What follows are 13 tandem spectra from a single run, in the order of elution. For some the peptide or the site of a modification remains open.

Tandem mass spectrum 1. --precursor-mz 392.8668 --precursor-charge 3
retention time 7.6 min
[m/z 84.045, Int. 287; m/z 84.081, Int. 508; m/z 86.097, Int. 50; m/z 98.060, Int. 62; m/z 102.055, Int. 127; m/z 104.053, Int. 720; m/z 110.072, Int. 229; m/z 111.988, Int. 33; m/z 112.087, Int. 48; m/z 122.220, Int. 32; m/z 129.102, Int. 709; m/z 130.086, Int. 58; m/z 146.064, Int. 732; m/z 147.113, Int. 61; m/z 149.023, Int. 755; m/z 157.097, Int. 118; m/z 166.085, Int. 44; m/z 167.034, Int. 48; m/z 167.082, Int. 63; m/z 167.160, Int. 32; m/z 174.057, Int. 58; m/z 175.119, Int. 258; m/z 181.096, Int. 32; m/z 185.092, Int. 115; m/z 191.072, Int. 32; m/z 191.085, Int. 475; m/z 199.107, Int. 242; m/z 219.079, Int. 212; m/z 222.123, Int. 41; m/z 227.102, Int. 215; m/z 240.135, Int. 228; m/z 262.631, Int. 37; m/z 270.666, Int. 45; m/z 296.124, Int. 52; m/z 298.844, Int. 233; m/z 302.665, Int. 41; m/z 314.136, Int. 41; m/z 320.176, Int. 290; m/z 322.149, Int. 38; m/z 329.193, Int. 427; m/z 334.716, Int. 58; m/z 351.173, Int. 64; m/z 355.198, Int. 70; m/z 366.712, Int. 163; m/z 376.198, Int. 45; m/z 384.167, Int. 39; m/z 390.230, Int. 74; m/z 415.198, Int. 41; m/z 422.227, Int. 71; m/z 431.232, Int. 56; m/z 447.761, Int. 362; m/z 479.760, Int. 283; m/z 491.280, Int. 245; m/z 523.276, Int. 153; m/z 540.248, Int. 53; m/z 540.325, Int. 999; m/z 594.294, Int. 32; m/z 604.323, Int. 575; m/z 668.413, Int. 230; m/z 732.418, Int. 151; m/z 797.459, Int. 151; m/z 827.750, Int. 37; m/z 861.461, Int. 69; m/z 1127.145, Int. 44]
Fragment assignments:
m/z 175.119: y1+ +R
m/z 604.323: y4+ +PK[+57.0215]M[+15.9949]
m/z 302.665: y4++
m/z 732.418: y5+ +K
m/z 366.712: y5++
m/z 861.461: y6+ +E
m/z 431.232: y6++
m/z 479.760: y7++ +P
m/z 320.176: y7+++
m/z 523.276: y8++ +S
m/z 219.079: b2+ +MS
m/z 540.325: y4-CH4SO+
m/z 270.666: y4-CH4SO++
m/z 334.716: y5-CH4SO++
m/z 797.459: y6-CH4SO+
m/z 422.227: y6-H2O++
m/z 447.761: y7-CH4SO++
m/z 491.280: y8-CH4SO++
m/z 191.085: a2+
m/z 296.124: internal SPE-H2O
m/z 314.136: internal SPE
m/z 355.198: internal PEK
m/z 84.045: imm(E-H2O)
m/z 84.081: imm(K-NH3)
m/z 102.055: imm(E)
m/z 104.053: imm(M)
m/z 112.087: imm(R-NH3)
Candidates, best first:
1) MSPEKPK[+57.0215]M[+15.9949]R [more likely than not, 70%]
2) something else [less likely, 30%]

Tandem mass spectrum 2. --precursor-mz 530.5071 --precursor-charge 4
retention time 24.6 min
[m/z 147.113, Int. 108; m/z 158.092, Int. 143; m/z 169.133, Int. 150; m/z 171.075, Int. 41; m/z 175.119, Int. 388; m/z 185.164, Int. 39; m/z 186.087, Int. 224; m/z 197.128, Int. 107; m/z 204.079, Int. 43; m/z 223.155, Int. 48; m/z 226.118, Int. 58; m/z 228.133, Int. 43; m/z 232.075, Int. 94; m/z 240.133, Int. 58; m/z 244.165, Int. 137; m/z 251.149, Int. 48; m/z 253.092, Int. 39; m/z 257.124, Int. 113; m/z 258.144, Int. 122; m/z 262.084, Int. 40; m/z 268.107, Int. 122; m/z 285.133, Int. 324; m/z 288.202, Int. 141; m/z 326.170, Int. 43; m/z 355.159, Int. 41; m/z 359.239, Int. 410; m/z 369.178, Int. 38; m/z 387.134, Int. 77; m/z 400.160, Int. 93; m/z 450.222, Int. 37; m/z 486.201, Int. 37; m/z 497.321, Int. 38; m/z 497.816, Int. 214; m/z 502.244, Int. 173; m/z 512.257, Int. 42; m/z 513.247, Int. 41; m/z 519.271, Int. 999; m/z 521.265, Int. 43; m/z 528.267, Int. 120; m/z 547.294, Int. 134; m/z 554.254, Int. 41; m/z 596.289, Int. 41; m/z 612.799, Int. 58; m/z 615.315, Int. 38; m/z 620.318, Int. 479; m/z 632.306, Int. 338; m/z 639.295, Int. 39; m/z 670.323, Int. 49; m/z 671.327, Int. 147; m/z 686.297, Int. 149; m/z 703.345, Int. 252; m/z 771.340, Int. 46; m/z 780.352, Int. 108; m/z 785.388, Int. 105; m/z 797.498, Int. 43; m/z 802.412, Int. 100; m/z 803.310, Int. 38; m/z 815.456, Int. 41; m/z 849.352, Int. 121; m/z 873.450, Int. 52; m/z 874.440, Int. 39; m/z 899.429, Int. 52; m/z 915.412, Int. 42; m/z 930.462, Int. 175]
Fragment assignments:
m/z 175.119: y1+ +R
m/z 288.202: y2+ +L
m/z 359.239: y3+ +A
m/z 519.271: y4+ +C[+57.0215]
m/z 620.318: y5+ +T
m/z 780.352: y6+ +C[+57.0215]
m/z 285.133: b2+ +FH
m/z 400.160: b3+ +D
m/z 771.340: b6+ +KEN
m/z 899.429: b7+ +K
m/z 450.222: b7++
m/z 612.799: b10++ +PVE
m/z 158.092: y1-NH3+
m/z 502.244: y4-NH3+
m/z 639.295: b5-H2O+
m/z 169.133: internal PV-CO
m/z 197.128: internal PV
m/z 204.079: internal C[+57.0215]A-CO
m/z 232.075: internal C[+57.0215]A
m/z 240.133: internal KE-H2O
m/z 253.092: internal HD
m/z 258.144: internal KE
m/z 262.084: internal C[+57.0215]T
m/z 326.170: internal PVE
Candidates, best first:
1) FHDKENKPVENC[+57.0215]TC[+57.0215]ALR selected as M+1 [highly likely, 85%]
2) something else [less likely, 15%]
Matched intensity: 54%
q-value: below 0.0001
Species: Mytilus edulis

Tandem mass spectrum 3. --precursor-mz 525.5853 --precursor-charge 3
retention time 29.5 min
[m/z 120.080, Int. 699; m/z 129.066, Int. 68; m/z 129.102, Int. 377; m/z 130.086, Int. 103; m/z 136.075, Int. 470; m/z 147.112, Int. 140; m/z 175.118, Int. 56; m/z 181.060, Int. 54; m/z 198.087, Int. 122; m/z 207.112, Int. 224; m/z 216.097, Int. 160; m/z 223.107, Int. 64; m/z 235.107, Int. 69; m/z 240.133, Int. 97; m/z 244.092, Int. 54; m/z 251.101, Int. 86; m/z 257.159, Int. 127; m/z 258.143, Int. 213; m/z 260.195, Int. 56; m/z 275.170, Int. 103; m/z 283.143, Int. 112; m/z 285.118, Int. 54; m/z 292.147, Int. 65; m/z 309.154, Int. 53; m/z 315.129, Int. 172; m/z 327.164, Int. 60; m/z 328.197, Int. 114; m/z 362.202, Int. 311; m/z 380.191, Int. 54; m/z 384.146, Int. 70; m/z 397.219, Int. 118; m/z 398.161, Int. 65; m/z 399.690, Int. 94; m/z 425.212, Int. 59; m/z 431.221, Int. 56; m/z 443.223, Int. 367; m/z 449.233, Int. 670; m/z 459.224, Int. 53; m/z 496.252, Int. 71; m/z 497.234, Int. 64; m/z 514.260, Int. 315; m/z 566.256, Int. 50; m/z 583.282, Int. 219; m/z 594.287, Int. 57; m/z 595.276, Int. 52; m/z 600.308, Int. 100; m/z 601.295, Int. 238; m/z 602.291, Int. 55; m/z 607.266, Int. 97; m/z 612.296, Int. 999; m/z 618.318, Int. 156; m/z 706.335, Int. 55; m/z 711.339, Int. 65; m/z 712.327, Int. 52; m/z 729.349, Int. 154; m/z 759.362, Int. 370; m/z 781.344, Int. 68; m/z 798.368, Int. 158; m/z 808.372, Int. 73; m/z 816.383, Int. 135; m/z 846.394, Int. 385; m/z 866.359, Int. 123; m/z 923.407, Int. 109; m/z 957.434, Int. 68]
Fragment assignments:
m/z 147.112: y1+ +K
m/z 275.170: y2+ +Q
m/z 362.202: y3+ +S
m/z 449.233: y4+ +S
m/z 612.296: y5+ +Y
m/z 759.362: y6+ +F
m/z 846.394: y7+ +S
m/z 328.197: b3+ +KAQ
m/z 443.223: b4+ +D
m/z 514.260: b5+ +A
m/z 601.295: b6+ +S
m/z 729.349: b7+ +Q
m/z 816.383: b8+ +S
m/z 129.102: y1-H2O+
m/z 130.086: y1-NH3+
m/z 257.159: y2-H2O+
m/z 258.143: y2-NH3+
m/z 431.221: y4-H2O+
m/z 594.287: y5-H2O+
m/z 595.276: y5-NH3+
m/z 957.434: y8-NH3+
m/z 425.212: b4-H2O+
m/z 496.252: b5-H2O+
m/z 497.234: b5-NH3+
m/z 583.282: b6-H2O+
m/z 292.147: b6-H2O++
m/z 711.339: b7-H2O+
m/z 712.327: b7-NH3+
m/z 798.368: b8-H2O+
m/z 399.690: b8-H2O++
m/z 198.087: internal SQ-H2O
m/z 207.112: internal SF-CO
m/z 216.097: internal SQ
m/z 223.107: internal YS-CO
m/z 235.107: internal SF
m/z 244.092: internal QD
m/z 251.101: internal YS
m/z 315.129: internal AQD
m/z 120.080: imm(F)
m/z 136.075: imm(Y)
Candidates, best first:
1) KAQDASQSFYSSQK [almost certain, 99%]
Matched intensity: 82%
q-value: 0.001
Species: Mytilus edulis
Peptide ends: one end was not made by the enzyme

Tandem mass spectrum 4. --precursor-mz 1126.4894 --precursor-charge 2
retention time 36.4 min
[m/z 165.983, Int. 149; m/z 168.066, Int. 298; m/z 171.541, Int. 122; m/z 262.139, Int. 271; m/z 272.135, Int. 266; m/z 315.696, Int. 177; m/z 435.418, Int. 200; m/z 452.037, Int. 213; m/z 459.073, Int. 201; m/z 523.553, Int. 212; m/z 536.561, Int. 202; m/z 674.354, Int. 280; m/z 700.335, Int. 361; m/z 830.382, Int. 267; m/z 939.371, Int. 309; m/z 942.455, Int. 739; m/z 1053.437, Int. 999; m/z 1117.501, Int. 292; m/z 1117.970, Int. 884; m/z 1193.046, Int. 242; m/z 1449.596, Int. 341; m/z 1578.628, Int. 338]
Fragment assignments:
m/z 262.139: y2+ +DK
m/z 272.135: b2+ +RD
m/z 700.335: b6+
m/z 942.455: b8+ +EI
Candidates, best first:
1) RDENGKEIC[+57.0215]C[+57.0215]ADEGQNLDK selected as M+1 [about even, 60%]
2) RDENGKEIC[+57.0215]C[+57.0215]ADEGQN[+0.9840]LDK [less likely, 15%]
3) RDEN[+0.9840]GKEIC[+57.0215]C[+57.0215]ADEGQNLDK [less likely, 10%]
4) something else [less likely, 15%]
A deamidated peptide is hard to tell from a heavier isotope of the unmodified one.
Species: Mytilus edulis

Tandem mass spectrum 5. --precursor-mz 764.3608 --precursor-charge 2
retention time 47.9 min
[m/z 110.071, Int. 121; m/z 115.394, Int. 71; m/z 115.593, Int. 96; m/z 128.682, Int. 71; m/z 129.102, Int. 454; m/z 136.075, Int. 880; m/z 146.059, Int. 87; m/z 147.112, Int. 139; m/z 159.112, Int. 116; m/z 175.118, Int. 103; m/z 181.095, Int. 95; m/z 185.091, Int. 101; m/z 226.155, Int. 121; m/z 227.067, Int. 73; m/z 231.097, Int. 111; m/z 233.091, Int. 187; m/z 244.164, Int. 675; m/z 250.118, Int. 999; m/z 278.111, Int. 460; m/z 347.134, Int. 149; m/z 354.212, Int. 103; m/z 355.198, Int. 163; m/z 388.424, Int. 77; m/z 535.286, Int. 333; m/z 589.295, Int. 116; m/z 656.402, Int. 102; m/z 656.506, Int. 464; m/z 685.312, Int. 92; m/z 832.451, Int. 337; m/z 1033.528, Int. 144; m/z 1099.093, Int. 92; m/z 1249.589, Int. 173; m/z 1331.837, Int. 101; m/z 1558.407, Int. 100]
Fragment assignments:
m/z 147.112: y1+ +K
m/z 244.164: y2+ +P
m/z 535.286: y4+ +YQ
m/z 832.451: y7+ +PTV
m/z 1033.528: y9+ +NS
m/z 1249.589: y11+ +SE
m/z 278.111: b2+ +NY
m/z 129.102: y1-H2O+
m/z 226.155: y2-H2O+
m/z 354.212: y3-H2O+
m/z 355.198: y3-NH3+
m/z 347.134: b3-H2O+
m/z 250.118: a2+
m/z 185.091: internal SP
m/z 589.295: internal PTVYQ
m/z 136.075: imm(Y)
Candidates, best first:
1) NYSENSPTVYQPK selected as M+1 [almost certain, 99%]
Matched intensity: 71%
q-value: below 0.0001
Species: Mytilus edulis

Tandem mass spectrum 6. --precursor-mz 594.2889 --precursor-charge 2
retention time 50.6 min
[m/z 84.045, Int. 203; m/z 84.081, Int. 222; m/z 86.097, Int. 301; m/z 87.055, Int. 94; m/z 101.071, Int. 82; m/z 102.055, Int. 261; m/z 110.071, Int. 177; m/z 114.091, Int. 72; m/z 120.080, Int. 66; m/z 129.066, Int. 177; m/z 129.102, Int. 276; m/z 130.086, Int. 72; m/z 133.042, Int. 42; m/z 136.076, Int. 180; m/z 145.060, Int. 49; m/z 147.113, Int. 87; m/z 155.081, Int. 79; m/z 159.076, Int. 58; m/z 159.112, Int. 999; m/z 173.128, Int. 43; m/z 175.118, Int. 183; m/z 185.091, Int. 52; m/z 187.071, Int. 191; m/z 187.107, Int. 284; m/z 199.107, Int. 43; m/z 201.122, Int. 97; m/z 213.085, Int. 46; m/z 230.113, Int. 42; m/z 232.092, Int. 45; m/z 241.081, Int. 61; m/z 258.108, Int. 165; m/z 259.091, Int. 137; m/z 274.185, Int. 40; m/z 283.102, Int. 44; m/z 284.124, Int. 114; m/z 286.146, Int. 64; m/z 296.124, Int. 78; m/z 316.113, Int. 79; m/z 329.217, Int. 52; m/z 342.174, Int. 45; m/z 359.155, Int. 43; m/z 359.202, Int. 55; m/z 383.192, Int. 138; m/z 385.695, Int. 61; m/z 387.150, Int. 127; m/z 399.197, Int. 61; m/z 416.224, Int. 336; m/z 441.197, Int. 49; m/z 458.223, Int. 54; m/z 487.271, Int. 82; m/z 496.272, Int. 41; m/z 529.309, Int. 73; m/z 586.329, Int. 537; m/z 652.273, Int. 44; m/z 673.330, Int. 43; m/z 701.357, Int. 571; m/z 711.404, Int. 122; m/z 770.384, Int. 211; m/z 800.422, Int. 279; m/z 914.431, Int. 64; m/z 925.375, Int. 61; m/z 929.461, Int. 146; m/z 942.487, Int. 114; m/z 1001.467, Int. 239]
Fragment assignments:
m/z 175.118: y1+ +R
m/z 359.202: y3+ +PS
m/z 416.224: y4+ +G
m/z 529.309: y5+ +L
m/z 586.329: y6+ +G
m/z 701.357: y7+ +D
m/z 800.422: y8+ +V
m/z 929.461: y9+ +E
m/z 129.066: b2+ +AG
m/z 258.108: b3+ +E
m/z 387.150: b4+ +E
m/z 342.174: y3-NH3+
m/z 399.197: y4-NH3+
m/z 101.071: a2+
m/z 230.113: a3+
m/z 359.155: a4+
m/z 316.113: internal GEE
m/z 84.045: imm(E-H2O)
m/z 86.097: imm(L/I)
m/z 102.055: imm(E)
Candidates, best first:
1) AGEEVDGLGPSR selected as M+1 [almost certain, 99%]
Matched intensity: 42%
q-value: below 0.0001
Species: Mytilus edulis

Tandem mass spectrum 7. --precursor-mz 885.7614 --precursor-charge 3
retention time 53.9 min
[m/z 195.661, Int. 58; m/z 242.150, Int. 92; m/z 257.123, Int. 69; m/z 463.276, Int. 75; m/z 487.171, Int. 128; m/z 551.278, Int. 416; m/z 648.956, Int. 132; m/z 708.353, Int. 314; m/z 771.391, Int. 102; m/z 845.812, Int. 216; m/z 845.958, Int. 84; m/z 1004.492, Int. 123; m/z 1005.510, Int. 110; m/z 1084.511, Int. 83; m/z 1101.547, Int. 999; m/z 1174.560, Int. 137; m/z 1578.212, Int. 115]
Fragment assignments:
m/z 708.353: y6+
m/z 1004.492: y9+ +PAQ
m/z 1101.547: y10+ +P
m/z 551.278: y10++
m/z 242.150: b2+ +LQ
m/z 1084.511: y10-NH3+
m/z 257.123: internal QQ
Candidates, best first:
1) LQAEEDAQAAQQAAQPPAQPHGNQR selected as M+1 [about even, 60%]
2) something else [about even, 40%]

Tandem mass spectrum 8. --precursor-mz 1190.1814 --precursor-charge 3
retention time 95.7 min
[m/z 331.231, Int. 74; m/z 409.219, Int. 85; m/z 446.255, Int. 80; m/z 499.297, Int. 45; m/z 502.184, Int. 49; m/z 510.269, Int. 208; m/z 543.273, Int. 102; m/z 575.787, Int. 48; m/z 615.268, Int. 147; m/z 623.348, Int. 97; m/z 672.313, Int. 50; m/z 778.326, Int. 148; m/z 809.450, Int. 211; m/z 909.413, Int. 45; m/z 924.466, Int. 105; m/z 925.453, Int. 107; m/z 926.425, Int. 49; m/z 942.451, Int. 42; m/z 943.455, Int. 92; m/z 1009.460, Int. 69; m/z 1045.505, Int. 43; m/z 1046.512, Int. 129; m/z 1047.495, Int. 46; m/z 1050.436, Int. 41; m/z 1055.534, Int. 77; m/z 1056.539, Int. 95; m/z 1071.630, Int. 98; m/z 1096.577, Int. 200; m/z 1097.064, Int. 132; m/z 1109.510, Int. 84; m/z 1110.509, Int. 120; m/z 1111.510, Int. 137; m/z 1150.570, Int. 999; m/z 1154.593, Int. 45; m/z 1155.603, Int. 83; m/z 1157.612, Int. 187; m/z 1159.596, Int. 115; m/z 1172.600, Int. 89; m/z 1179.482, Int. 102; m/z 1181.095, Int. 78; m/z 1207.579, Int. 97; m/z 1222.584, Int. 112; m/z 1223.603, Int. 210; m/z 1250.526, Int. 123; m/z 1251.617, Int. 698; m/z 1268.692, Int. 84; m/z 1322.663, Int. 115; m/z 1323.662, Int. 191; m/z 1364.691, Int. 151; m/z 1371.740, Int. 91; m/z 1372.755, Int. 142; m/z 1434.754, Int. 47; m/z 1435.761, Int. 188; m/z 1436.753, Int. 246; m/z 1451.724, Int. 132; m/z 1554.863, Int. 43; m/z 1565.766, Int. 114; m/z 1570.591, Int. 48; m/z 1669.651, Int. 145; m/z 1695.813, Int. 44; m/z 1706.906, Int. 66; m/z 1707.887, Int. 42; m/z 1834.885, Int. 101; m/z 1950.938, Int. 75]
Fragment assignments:
m/z 409.219: y3+ +AYR
m/z 510.269: y4+ +T
m/z 623.348: y5+ +I
m/z 809.450: y7+ +SV
m/z 924.466: y8+ +D
m/z 1150.570: y10+ +PE
m/z 575.787: y10++
m/z 1251.617: y11+ +T
m/z 1364.691: y12+ +I
m/z 1451.724: y13+ +S
m/z 1565.766: y14+ +N
m/z 502.184: b4+
m/z 615.268: b5+ +L
m/z 778.326: b6+ +Y
m/z 1050.436: b9+ +SGQ
m/z 1179.482: b10+ +E
m/z 1250.526: b11+ +A
m/z 1570.591: b13+ +C[+57.0215]C[+57.0215]
m/z 1669.651: b14+ +V
Candidates, best first:
1) GFC[+57.0215]HLYSGQEAC[+57.0215]C[+57.0215]VGM[+15.9949]ENSITPEDSVITAYR selected as M+1 [almost certain, 98%]
Matched intensity: 45%
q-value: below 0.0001
Species: Mytilus edulis

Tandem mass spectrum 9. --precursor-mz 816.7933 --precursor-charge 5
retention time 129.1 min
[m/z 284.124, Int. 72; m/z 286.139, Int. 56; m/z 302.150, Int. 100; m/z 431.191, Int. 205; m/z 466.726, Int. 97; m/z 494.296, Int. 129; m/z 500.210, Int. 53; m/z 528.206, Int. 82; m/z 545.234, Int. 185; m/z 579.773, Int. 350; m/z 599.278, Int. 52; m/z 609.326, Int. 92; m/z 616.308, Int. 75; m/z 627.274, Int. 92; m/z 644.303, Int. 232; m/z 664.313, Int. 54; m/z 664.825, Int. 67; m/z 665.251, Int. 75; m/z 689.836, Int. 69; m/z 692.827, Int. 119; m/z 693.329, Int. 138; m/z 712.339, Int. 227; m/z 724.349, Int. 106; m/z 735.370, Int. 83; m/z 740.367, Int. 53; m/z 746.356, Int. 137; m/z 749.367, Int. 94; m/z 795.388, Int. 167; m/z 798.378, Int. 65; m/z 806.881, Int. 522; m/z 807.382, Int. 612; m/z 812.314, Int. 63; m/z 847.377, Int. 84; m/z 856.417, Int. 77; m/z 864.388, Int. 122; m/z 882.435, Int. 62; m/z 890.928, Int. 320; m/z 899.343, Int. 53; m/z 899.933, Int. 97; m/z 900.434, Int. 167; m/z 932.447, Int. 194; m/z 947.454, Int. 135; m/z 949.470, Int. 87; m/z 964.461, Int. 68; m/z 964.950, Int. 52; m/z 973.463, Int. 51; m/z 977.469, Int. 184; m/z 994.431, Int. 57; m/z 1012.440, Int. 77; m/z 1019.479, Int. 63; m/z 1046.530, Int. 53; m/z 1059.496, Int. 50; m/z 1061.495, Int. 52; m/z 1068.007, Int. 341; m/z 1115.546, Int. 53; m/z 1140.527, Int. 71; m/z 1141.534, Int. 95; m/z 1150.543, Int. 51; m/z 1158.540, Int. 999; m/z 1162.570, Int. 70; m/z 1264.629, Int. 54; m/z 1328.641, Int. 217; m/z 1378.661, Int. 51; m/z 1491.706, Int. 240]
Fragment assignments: no ion series assigned
Candidates, best first: unknown

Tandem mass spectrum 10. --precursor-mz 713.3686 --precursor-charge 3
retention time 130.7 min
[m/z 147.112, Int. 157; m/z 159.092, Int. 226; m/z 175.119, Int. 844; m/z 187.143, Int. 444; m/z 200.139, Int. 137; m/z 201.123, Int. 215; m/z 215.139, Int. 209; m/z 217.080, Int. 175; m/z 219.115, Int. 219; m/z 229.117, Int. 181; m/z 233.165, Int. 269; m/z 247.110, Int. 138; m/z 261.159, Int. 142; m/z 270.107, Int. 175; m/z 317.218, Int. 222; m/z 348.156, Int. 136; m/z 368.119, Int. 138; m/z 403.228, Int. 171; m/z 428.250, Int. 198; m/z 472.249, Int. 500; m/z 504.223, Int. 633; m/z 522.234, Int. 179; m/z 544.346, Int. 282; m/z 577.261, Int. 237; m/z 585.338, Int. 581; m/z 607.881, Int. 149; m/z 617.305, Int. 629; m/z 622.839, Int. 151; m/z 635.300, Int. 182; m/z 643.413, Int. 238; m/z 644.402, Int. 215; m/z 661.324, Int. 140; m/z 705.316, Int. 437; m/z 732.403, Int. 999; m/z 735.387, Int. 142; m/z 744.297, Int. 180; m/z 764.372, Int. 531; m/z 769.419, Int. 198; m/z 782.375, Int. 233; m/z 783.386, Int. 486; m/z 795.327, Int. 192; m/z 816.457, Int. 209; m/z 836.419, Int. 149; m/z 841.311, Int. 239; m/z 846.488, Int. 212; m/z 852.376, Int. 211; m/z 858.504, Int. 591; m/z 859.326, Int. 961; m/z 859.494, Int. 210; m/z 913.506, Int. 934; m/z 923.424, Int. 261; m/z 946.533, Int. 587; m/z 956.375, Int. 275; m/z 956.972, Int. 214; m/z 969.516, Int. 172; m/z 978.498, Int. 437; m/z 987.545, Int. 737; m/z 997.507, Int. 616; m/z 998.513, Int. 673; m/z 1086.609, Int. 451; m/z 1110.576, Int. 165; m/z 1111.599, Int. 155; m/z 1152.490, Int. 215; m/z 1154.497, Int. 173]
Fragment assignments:
m/z 147.112: y1+ +K
m/z 317.218: y3+ +GL
m/z 544.346: y5+ +VQ
m/z 643.413: y6+ +V
m/z 858.504: y8+ +SQ
m/z 987.545: y9+ +E
m/z 1086.609: y10+ +V
m/z 247.110: b2+ +M[+15.9949]V
m/z 348.156: b3+ +T
m/z 705.316: b6+ +DLE
m/z 852.376: b7+ +F
m/z 923.424: b8+ +A
m/z 428.250: y4-NH3+
m/z 219.115: a2+
Candidates, best first:
1) M[+15.9949]VTDLEFAQVESQVVQGLK selected as M+1 [almost certain, 99%]
Matched intensity: 21%
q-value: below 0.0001
Species: Mytilus edulis

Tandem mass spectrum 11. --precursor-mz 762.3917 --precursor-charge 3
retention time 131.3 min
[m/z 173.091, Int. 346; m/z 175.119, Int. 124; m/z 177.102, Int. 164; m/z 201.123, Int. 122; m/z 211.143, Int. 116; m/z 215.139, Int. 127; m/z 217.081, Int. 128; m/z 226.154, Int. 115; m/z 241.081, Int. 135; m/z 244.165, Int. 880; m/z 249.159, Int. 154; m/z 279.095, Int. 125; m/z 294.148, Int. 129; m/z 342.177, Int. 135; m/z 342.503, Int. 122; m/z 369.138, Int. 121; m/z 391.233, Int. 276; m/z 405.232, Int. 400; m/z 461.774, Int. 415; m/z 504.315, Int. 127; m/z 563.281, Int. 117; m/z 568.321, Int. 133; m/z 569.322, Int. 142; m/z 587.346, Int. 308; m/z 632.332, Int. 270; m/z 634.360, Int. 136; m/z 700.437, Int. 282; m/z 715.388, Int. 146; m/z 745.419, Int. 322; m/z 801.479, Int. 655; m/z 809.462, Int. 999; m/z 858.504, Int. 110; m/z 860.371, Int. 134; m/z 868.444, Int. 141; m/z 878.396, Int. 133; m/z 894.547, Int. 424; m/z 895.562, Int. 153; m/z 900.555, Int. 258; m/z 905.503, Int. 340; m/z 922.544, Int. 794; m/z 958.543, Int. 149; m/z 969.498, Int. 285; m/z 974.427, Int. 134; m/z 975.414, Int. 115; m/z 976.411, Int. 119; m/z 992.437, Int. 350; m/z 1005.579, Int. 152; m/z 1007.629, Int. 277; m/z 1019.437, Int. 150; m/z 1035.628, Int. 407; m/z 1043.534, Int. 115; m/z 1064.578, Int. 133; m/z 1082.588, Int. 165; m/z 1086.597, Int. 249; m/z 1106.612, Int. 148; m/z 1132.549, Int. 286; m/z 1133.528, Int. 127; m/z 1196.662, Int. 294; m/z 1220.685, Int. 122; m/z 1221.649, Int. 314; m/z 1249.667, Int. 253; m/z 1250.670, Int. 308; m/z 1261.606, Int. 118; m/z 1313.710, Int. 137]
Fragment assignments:
m/z 294.148: y2+ +M[+15.9949]K
m/z 634.360: y5+ +NLL
m/z 868.444: y7+ +SF
m/z 969.498: y8+ +T
m/z 1082.588: y9+ +L
m/z 878.396: b7+
m/z 992.437: b8+ +N
m/z 905.503: y8-CH4SO+
m/z 1064.578: y9-H2O+
m/z 241.081: b2-H2O+
m/z 369.138: b3-H2O+
m/z 860.371: b7-H2O+
m/z 974.427: b8-H2O+
m/z 975.414: b8-NH3+
m/z 976.411: b8-NH3+ iso1
Candidates, best first:
1) EEQSEFKNPLLTSFNLLM[+15.9949]K selected as M+1 [highly likely, 90%]
Matched intensity: 17%
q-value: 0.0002
Species: Mytilus edulis

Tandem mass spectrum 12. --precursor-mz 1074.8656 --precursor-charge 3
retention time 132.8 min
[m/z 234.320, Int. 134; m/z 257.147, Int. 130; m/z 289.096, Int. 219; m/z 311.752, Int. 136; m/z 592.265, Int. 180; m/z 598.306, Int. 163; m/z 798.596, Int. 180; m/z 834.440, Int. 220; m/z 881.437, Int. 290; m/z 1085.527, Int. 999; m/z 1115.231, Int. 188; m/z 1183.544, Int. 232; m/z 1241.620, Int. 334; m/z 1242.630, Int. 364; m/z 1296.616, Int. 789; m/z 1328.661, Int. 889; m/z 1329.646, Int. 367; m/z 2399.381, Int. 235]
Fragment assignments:
m/z 881.437: y7+
m/z 1085.527: y9+ +GF
m/z 1241.620: y11+ +GV
m/z 1328.661: y12+ +S
m/z 1183.544: b11+
m/z 592.265: b11++
m/z 1296.616: b12+ +L
m/z 834.440: b8-H2O+
m/z 289.096: internal C[+57.0215]Q
m/z 1242.630: y11+ iso1
Candidates, best first:
1) LGSHALSWTDDLPVC[+57.0215]QLSGVGFSTNQLYR selected as M+1 [about even, 60%]
2) something else [about even, 40%]

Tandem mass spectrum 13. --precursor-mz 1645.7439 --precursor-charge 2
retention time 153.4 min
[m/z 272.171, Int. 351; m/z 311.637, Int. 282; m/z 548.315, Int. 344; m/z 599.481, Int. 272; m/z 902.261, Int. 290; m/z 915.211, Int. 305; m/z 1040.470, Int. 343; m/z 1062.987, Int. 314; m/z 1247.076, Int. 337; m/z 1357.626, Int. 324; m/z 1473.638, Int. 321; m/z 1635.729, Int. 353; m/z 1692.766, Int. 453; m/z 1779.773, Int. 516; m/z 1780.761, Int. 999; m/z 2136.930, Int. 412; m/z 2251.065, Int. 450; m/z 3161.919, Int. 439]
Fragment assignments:
m/z 272.171: y2+ +PR
m/z 548.315: y4+ +YL
m/z 1357.626: y11+
m/z 1635.729: y13+ +YD
m/z 1692.766: y14+ +G
m/z 1779.773: y15+ +S
m/z 2136.930: y18+ +DEL
m/z 1040.470: b9+
Candidates, best first:
1) SLIDM[+15.9949]YSDVLDELSGYDSTYNTQDYLPR selected as M+1 [highly likely, 90%]
Matched intensity: 44%
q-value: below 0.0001
Species: Mytilus edulis

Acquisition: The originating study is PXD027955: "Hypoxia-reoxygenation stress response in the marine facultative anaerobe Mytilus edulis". The sample was sourced from Mytilus edulis. The sample: material: digestive gland mitochondria; extract: phosphoprotein enrichment; treatment: normoxic control. The digestion used trypsin. Instrument | Q Exactive.